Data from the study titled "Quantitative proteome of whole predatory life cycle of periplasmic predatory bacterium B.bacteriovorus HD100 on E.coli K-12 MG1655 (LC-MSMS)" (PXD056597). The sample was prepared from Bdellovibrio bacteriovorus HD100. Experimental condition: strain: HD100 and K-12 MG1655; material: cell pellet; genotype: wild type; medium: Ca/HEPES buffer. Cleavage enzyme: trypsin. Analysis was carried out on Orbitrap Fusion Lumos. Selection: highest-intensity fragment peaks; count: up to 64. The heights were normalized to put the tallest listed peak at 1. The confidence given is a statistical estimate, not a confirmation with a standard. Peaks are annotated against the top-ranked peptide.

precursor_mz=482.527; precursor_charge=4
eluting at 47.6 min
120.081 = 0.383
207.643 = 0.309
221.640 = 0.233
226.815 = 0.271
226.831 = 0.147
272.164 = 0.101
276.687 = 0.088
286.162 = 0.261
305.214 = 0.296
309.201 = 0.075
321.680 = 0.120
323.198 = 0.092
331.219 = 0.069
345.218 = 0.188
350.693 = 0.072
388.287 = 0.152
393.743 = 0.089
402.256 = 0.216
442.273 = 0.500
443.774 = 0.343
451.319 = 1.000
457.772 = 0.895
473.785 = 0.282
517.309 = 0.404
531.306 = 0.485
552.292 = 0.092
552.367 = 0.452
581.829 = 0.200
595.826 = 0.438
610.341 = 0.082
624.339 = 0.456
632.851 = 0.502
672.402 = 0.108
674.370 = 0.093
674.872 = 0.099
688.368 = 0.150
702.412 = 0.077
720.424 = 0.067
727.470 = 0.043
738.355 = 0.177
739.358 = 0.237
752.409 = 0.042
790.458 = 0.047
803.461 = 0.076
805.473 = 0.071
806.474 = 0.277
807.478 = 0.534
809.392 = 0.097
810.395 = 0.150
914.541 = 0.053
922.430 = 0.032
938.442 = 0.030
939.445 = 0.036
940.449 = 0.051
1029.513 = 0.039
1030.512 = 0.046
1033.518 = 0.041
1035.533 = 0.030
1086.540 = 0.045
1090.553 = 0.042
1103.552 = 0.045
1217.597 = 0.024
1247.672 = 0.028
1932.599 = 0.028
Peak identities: 451.319 -> y1 +K(tmtpro), 552.367 -> y2 +T, 276.687 -> y2²⁺, 345.218 -> b3²⁺ +(tmtpro)-VRE, 393.743 -> b4²⁺ +P, 914.541 -> b5 +Q, 457.772 -> b5²⁺, 531.306 -> b6²⁺ +F, 595.826 -> b7²⁺ +E, 1247.672 -> b8 +G, 624.339 -> b8²⁺, 688.368 -> b9²⁺ +Q, 720.424 -> y4-NH3, 672.402 -> b3-NH3, 120.081 -> imm F, 305.214 -> tag ion
First choice: (tmtpro)-VREPQFEGQTK(tmtpro), probability 0.99
Chemical formula: C73[13C]14H141N19[15N]4O25
Bonds covered: 8 of 10
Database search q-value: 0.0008
Protein match: DNA gyrase subunit B (gyrB, Q6MRR8)
Protein positions: 331-341
Species: Bdellovibrio bacteriovorus
Measured neutral mass: 1926.079 Da
Order taken from the database: V1-E3